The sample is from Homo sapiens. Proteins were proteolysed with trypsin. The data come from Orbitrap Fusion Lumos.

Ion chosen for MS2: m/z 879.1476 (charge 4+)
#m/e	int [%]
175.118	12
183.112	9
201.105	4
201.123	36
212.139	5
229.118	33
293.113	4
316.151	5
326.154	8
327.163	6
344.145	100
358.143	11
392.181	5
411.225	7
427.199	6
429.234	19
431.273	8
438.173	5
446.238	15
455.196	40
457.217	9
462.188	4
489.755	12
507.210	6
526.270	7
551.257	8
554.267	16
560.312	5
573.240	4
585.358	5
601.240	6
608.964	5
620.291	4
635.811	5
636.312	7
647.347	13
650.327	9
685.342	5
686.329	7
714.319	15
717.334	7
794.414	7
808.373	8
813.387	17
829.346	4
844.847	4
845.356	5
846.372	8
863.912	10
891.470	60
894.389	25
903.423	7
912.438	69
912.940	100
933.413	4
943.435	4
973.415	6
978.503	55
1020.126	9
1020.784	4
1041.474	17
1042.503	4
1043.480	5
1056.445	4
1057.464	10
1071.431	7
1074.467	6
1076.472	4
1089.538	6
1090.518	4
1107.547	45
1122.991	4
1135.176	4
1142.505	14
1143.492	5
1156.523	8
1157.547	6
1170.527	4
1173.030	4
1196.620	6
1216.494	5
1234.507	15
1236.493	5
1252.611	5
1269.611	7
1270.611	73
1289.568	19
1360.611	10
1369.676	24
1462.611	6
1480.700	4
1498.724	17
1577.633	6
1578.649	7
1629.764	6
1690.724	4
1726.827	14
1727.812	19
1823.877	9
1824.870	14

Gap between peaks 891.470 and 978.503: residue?
The observed gap, 87.033, agrees with the residue mass of serine (S), 87.032.

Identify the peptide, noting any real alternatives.
IDDIYGDQHLVC[Carbamidomethyl]TC[Carbamidomethyl]PPMEVYESPFSEQKR
Reliability: secure

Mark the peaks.
- y1, 175.118
- a2, 201.123
- b2, 229.118
- internal YE, 293.113
- a3, 316.151
- internal PPM, 326.154
- b3, 344.145
- internal PME, 358.143
- internal DIY, 392.181
- y3, 431.273
- internal GDQH, 438.173
- y7^2, 446.238
- internal PPME, 455.196
- y8^2, 489.755
- internal DDIY, 507.210
- internal PPMEV, 554.267
- y4, 560.312
- b5, 620.291
- y10^2, 635.811
- y10^2 M+1, 636.312
- y5, 647.347
- y11^2, 685.342
- internal PPMEVY, 717.334
- y6, 794.414
- y14^2, 863.912
- y7, 891.470
- b15^2, 894.389
- y15-18^2, 903.423
- y15^2, 912.438
- y15^2 M+1, 912.940
- y8, 978.503
- b9, 1057.464
- y9-18, 1089.538
- y9-17, 1090.518
- y9, 1107.547
- y18^2, 1122.991
- y10-18, 1252.611
- b11, 1269.611
- y10, 1270.611
- y11, 1369.676
- y12-18, 1480.700
- y12, 1498.724
- y13, 1629.764
- b14, 1690.724
- y14, 1726.827
- y15, 1823.877
- y15 M+1, 1824.870

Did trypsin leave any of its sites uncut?
1 altogether: after K28.

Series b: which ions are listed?
b2, b3, b5, b9, b11, b14 and b15.